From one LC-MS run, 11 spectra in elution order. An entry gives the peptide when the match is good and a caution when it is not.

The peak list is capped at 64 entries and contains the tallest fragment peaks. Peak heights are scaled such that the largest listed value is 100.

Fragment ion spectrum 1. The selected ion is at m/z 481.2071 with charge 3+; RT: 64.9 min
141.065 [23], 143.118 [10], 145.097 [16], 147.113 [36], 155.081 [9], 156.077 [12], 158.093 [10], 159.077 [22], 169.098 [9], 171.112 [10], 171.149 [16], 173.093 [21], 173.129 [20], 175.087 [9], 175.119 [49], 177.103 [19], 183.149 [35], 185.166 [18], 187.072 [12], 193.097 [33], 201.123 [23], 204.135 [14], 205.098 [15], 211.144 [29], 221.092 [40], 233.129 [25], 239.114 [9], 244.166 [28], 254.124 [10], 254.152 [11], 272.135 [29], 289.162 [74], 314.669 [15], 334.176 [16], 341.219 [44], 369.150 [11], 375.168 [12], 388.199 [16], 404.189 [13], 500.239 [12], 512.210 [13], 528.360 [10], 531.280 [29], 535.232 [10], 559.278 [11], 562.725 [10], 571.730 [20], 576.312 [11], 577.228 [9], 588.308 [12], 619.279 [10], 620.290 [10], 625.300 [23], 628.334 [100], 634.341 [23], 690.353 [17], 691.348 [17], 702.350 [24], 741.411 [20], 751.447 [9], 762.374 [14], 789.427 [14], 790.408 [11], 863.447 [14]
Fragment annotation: 175.12 = y1+, 289.16 = y2+, 404.19 = y3+, 535.23 = y4+, 571.73 = y9++, 187.07 = b2+, 158.09 = y1-NH3+, 272.14 = y2-NH3+, 562.73 = y9-H2O++, 159.08 = a2+
Rank 1: ADIVENQVMDNR and a calcium ion in place of two protons (+37.947 Da), position not fixed by the fragments, highly likely, 90%

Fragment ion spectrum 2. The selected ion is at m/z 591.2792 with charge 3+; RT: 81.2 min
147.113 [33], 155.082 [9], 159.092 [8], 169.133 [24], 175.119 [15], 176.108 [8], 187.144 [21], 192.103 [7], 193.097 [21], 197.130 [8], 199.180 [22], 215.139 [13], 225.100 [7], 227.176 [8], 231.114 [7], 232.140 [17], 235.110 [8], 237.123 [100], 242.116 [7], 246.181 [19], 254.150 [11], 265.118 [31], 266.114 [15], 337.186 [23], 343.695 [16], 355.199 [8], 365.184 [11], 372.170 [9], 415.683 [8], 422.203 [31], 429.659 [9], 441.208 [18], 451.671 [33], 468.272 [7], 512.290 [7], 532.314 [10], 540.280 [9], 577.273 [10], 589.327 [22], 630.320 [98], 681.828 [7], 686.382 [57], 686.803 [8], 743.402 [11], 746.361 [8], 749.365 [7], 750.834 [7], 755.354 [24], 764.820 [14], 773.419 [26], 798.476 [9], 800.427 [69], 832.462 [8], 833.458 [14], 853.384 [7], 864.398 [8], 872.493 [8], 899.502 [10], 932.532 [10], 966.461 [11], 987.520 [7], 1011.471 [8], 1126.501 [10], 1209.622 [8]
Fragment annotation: 147.11 = y1+, 749.37 = y6+, 864.40 = y7+, 1011.47 = y8+, 1126.50 = y9+, 227.18 = b2+, 755.35 = b13++, 199.18 = a2+
Rank 1: LIESMADFDEETKDK picked at isotope +1, more likely than not, 75% / anything else, less likely, 25%

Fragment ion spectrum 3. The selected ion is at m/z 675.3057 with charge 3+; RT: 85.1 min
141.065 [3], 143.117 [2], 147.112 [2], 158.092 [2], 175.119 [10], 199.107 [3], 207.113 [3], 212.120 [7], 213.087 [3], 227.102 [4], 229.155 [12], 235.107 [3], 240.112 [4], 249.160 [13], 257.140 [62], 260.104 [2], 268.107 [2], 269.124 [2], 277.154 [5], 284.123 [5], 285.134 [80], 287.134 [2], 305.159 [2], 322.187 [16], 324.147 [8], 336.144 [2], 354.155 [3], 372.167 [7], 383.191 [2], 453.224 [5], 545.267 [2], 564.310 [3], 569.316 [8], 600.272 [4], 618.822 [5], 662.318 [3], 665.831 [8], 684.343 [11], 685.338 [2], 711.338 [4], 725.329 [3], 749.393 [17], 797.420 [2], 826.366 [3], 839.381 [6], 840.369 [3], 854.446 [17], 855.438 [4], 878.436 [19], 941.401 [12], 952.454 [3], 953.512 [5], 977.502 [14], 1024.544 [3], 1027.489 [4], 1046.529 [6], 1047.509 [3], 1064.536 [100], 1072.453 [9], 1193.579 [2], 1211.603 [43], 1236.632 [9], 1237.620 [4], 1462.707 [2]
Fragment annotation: 147.11 = y1+, 711.34 = y6+, 826.37 = y7+, 941.40 = y8+, 1072.45 = y9+, 260.10 = b3+, 725.33 = b7+, 839.38 = b8+, 952.45 = b9+
Rank 1: GAMVTHQNIMN[Deamidated]DC[Carbamidomethyl]SGFIK, highly likely, 90%
Mass error: -0.4 ppm
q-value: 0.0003

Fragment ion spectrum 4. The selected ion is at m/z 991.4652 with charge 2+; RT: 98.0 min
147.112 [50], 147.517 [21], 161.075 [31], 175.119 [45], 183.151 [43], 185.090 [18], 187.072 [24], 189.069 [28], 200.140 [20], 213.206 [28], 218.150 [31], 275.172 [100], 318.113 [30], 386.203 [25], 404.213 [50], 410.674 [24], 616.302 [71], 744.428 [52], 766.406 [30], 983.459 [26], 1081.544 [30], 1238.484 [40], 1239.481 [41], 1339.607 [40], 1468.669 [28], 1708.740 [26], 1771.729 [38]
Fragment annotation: 147.11 = y1+, 218.15 = y2+, 275.17 = y3+, 404.21 = y4+, 744.43 = y7+, 1081.54 = y10+, 1468.67 = y13+, 1238.48 = b11+, 200.14 = y2-H2O+, 386.20 = y4-H2O+, 183.15 = a2+, 185.09 = int. PS, 187.07 = int. EG, 1239.48 = b11+ iso1
Rank 1: LPSSEEEESLDINIEGAK and a sodium ion in place of a proton (+21.982 Da), position not fixed by the fragments, about even, 40% / anything else, about even, 60%

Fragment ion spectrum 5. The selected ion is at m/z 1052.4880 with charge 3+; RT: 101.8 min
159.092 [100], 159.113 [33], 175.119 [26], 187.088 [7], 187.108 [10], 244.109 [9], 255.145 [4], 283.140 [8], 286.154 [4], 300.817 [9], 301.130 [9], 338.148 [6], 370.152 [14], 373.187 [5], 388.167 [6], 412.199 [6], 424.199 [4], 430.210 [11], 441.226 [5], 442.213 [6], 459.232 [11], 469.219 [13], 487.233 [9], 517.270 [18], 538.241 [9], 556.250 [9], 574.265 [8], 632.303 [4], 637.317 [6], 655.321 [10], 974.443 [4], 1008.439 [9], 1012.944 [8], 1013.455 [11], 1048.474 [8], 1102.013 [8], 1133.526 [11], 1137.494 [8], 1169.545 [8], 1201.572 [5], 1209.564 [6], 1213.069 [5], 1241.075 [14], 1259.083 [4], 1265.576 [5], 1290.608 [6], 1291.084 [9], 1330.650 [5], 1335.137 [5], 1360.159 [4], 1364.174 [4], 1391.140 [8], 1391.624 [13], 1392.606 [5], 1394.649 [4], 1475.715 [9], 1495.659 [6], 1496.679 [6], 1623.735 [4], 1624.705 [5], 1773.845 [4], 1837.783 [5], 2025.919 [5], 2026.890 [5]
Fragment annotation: 175.12 = y1+, 517.27 = y4+, 632.30 = y5+, 1008.44 = y8+, 1137.49 = y9+, 1265.58 = y10+, 1394.65 = y11+, 1495.66 = y12+, 1623.74 = y13+, 1012.94 = y18++, 1048.47 = y19++, 1133.53 = y21++, 1241.08 = y24++, 1290.61 = y25++, 1391.14 = y28++, 187.11 = b2+, 373.19 = b3+, 430.21 = b4+, 487.23 = b5+, 574.27 = b6+, 412.20 = b4-H2O+, 469.22 = b5-H2O+, 556.25 = b6-H2O+, 655.32 = b7-H2O+, 159.11 = a2+, 459.23 = a5+, 244.11 = int. WG, 286.15 = int. VW, 301.13 = int. WGG, 159.09 = W immonium
Rank 1: SVWGGSVGSAGLAGMGGVQTEKETM[Oxidation]QDLNDR picked at isotope +2, almost certain, 99%
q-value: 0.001

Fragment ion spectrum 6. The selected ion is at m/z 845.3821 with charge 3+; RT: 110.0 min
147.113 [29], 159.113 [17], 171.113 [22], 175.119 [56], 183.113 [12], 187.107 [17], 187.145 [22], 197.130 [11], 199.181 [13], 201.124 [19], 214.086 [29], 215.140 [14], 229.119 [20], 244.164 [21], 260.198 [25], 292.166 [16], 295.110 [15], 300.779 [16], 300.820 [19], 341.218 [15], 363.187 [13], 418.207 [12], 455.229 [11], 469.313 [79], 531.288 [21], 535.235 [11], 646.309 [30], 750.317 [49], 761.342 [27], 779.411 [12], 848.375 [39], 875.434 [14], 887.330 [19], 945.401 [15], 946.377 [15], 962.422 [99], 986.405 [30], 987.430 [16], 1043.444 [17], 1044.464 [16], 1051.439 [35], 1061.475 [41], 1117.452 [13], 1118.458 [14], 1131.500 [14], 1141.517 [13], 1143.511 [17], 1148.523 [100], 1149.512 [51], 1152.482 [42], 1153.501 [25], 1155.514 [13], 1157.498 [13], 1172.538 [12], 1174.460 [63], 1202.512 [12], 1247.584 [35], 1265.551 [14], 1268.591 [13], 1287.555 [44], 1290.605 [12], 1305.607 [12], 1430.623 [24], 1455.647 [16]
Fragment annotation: 175.12 = y1+, 418.21 = y3+, 531.29 = y4+, 646.31 = y5+, 761.34 = y6+, 848.38 = y7+, 962.42 = y8+, 1061.48 = y9+, 1148.52 = y10+, 1247.58 = y11+, 295.11 = b2+, 887.33 = b8+, 986.41 = b9+, 1117.45 = b10+, 1174.46 = b11+, 1287.56 = b12+, 945.40 = y8-NH3+, 1044.46 = y9-NH3+, 1131.50 = y10-NH3+, 1455.65 = b14-H2O+, 159.11 = int. VS-CO, 171.11 = int. GL, 187.11 = int. VS, 201.12 = int. DL-CO, 229.12 = int. DL, 1118.46 = b10+ iso1
Rank 1: YMN[Ammonia-loss]GHSDVVMGLVSVNSDDLNER, more likely than not, 70% / anything else, less likely, 30%

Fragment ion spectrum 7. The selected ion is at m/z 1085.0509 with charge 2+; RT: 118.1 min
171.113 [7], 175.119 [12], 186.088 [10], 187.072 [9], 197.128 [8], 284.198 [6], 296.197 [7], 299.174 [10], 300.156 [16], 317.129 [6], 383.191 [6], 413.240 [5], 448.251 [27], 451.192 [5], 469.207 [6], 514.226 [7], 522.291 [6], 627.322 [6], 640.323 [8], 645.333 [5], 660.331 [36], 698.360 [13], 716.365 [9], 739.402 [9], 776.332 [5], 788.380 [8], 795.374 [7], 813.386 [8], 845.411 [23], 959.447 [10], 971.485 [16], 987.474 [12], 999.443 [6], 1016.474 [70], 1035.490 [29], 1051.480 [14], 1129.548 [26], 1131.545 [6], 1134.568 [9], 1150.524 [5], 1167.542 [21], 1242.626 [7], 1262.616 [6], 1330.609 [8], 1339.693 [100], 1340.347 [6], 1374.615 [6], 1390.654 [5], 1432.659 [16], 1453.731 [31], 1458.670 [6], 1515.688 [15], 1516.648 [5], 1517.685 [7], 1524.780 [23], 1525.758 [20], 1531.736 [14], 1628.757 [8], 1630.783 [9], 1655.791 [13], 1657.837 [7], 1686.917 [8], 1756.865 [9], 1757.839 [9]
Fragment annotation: 175.12 = y1+, 448.25 = y4+, 660.33 = y6+, 788.38 = y8+, 845.41 = y9+, 959.45 = y10+, 1016.47 = y11+, 1129.55 = y12+, 1242.63 = y13+, 1339.69 = y14+, 1453.73 = y15+, 1524.78 = y16+, 1655.79 = y17+, 1756.87 = y18+, 187.07 = b2+, 300.16 = b3+, 413.24 = b4+, 645.33 = b6+, 716.37 = b7+, 999.44 = y11-NH3+, 627.32 = b6-H2O+, 698.36 = b7-H2O+, 813.39 = b8-NH3+, 171.11 = int. IG, 186.09 = int. AN, 284.20 = int. IIG, 317.13 = int. MAN
Rank 1: GQ[Deamidated]ILTMANPIIGNGGAPDTTAR, highly likely, 95%
Mass error: -1.1 ppm
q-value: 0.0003

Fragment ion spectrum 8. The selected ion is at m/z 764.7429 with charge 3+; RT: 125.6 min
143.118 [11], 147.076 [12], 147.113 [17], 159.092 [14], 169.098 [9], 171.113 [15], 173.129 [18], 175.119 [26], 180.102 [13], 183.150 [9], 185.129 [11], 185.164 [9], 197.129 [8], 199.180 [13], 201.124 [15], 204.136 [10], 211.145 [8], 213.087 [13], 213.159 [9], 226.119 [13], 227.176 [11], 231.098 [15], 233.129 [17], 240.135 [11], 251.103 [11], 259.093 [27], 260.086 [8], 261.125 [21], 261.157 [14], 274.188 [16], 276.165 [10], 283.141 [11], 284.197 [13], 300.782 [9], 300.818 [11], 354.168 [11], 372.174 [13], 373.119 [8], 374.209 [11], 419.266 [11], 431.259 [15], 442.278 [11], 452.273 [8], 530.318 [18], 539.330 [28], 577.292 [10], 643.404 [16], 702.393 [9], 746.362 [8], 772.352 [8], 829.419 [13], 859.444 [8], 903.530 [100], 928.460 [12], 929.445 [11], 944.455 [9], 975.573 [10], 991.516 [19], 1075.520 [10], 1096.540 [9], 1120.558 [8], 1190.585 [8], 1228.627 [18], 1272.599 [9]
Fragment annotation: 147.11 = y1+, 261.16 = y2+, 431.26 = y4+, 643.40 = y6+, 903.53 = y8+, 452.27 = y8++, 259.09 = b2+, 372.17 = b3+, 928.46 = b8+, 1075.52 = b9+, 354.17 = b3-H2O+, 1272.60 = b11-H2O+, 231.10 = a2+, 374.21 = int. PYI
Rank 1: EEILAEKDFNTVPYIVGINK, highly likely, 90%
Mass error: +0.9 ppm
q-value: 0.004

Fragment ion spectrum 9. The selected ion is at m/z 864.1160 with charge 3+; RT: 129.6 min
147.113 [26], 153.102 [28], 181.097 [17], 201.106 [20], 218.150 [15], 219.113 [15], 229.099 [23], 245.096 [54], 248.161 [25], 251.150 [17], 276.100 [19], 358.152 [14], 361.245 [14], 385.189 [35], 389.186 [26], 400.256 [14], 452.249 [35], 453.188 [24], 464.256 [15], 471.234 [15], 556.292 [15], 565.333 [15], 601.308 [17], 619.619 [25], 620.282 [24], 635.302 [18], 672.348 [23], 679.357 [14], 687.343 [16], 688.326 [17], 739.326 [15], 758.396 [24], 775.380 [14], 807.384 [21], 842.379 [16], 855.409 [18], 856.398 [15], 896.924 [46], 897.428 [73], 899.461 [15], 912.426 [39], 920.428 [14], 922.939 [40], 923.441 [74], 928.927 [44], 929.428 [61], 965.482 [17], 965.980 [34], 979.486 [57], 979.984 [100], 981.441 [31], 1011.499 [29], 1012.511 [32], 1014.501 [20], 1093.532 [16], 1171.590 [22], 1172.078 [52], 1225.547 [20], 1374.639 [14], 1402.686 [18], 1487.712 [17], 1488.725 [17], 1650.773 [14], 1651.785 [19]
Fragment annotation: 147.11 = y1+, 248.16 = y2+, 361.25 = y3+, 453.19 = b3+, 679.36 = b5+, 1171.59 = b19++
Rank 1: WEHLIYQFGGHQELIDYVITK picked at isotope +1, about even, 45% / anything else, about even, 55%

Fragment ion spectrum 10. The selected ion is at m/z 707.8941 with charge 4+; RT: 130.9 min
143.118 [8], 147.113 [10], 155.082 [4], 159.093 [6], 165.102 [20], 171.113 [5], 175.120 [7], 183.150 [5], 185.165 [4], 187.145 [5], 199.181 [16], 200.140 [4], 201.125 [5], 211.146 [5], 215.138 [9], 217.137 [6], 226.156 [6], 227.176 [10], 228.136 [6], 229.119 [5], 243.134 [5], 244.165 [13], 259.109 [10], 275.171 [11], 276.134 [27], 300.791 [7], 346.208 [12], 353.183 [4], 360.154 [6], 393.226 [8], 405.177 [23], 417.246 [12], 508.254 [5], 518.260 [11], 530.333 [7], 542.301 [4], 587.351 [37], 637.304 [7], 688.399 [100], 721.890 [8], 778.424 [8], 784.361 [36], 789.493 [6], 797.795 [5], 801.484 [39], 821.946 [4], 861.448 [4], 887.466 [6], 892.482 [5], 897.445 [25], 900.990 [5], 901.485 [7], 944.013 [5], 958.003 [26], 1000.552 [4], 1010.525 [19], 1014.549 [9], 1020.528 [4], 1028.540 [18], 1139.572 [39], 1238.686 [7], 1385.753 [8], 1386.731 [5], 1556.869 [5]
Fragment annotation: 147.11 = y1+, 275.17 = y3+, 346.21 = y4+, 417.25 = y5+, 530.33 = y6+, 587.35 = y7+, 688.40 = y8+, 801.48 = y9+, 227.18 = b2+, 1028.54 = b8+, 1238.69 = b10+, 1385.75 = b11+, 721.89 = b12++, 778.42 = b13++, 821.95 = b14++, 900.99 = b16++, 958.00 = b17++, 1014.55 = b18++, 200.14 = y2-H2O+, 201.13 = y2-NH3+, 1010.53 = b8-H2O+, 892.48 = b16-NH3++, 199.18 = a2+, 143.12 = int. GI-CO, 171.11 = int. GI, 183.15 = int. PL-CO, 187.15 = int. IT-CO, 211.15 = int. PL, 215.14 = int. IT, 228.14 = int. NI, 243.13 = int. LE, 360.15 = int. STGN, 901.49 = b16++ iso1
Rank 1: ILESDRK[Carbamidomethyl]EPLFGISTGNIITGLAAGAK, about even, 45% / [Carbamidomethyl]-ILESDRKEPLFGISTGNIITGLAAGAK, less likely, 15% / ILESDRKE[Carbamidomethyl]PLFGISTGNIITGLAAGAK, less likely, 5% / ILE[Carbamidomethyl]SDRKEPLFGISTGNIITGLAAGAK, less likely, 5% / anything else, less likely, 30%

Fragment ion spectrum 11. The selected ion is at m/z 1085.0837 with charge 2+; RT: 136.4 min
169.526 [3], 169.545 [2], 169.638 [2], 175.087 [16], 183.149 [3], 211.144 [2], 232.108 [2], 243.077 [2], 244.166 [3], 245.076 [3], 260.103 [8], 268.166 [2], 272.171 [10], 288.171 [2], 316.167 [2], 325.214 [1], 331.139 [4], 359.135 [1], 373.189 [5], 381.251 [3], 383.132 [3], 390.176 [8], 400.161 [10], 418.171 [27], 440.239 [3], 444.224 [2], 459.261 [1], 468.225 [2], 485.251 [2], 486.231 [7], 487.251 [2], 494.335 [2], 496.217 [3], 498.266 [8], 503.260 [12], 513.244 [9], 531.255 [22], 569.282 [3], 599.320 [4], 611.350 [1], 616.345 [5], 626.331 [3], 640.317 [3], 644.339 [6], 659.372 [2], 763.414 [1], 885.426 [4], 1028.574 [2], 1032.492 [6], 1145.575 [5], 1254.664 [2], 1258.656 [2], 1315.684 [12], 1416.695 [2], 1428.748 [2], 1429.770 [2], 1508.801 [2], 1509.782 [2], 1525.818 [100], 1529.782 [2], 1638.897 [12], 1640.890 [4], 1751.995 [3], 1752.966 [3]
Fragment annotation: 272.17 = y2+, 498.27 = y4+, 611.35 = y5+, 885.43 = y7+, 1032.49 = y8+, 1145.58 = y9+, 1258.66 = y10+, 1315.68 = y11+, 1525.82 = y13+, 763.41 = y13++, 1638.90 = y14+, 1752.00 = y15+, 418.17 = b4+, 531.26 = b5+, 644.34 = b6+, 1508.80 = y13-NH3+, 400.16 = b4-H2O+, 513.24 = b5-H2O+, 626.33 = b6-H2O+, 390.18 = a4+, 503.26 = a5+, 616.35 = a6+, 183.15 = int. IP-CO, 211.14 = int. IP, 232.11 = int. GW[Oxidation]-CO, 260.10 = int. GW[Oxidation], 268.17 = int. PIG, 288.17 = int. W[Oxidation]I-CO, 316.17 = int. W[Oxidation]I, 331.14 = int. AGW[Oxidation], 373.19 = int. GW[Oxidation]I, 381.25 = int. IPIG, 444.22 = int. AGW[Oxidation]I, 494.34 = int. PIGLL
Rank 1: SAGW[Oxidation]IIPIGLLFC[Carbamidomethyl]NLPEPR, more likely than not, 70% / anything else, less likely, 30%

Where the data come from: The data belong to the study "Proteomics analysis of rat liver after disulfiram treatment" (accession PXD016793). The sample comes from Rattus norvegicus. Experimental condition: strain: Sprague-Dawley; material: liver; treatment: disulfiram; dose: 100 mg/kg body weight; medium: standard diet; time: 12 weeks. The protein sample was treated with trypsin for digestion. The spectra come from Q Exactive, and fragmentation was by HCD.